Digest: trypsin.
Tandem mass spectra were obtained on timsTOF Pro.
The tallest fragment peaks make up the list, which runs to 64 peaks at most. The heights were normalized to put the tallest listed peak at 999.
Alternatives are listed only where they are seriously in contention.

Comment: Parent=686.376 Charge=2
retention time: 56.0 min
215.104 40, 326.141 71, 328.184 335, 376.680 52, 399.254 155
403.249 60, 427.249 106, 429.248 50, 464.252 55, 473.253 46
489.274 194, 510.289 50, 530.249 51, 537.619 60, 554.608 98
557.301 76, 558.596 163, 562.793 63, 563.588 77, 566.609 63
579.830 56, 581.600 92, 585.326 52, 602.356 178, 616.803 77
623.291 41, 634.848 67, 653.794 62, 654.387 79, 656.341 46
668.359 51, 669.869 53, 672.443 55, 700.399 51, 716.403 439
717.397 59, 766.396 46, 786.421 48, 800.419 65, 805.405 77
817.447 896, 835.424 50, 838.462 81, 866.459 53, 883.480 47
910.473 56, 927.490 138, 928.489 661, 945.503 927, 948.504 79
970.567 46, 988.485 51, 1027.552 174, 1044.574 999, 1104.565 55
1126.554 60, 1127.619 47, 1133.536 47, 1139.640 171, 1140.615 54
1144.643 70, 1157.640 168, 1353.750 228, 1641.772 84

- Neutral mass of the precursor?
  It is 1370.737 Da, since (m/z − 1.00728) × 2 gives that value.

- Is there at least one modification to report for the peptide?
  No reportable modification.

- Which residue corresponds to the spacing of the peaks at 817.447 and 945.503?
  The residue matching the gap of 128.056 is glutamine (Q), residue mass 128.059.

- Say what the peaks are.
  215.104 (b2), 328.184 (b3), 399.254 (a4), 427.249 (b4), 464.252 (y8-H2O²⁺), 473.253 (y8²⁺), 489.274 (y4), 585.326 (y5-NH3), 602.356 (y5), 716.403 (y6), 800.419 (y7-NH3), 817.447 (y7), 866.459 (b8-NH3), 883.480 (b8), 927.490 (y8-H2O), 945.503 (y8), 1027.552 (y9-NH3), 1044.574 (y9), 1139.640 (y10-H2O), 1140.615 (y10-NH3)

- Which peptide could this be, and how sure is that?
  DVLVQTNISNLR - 0.99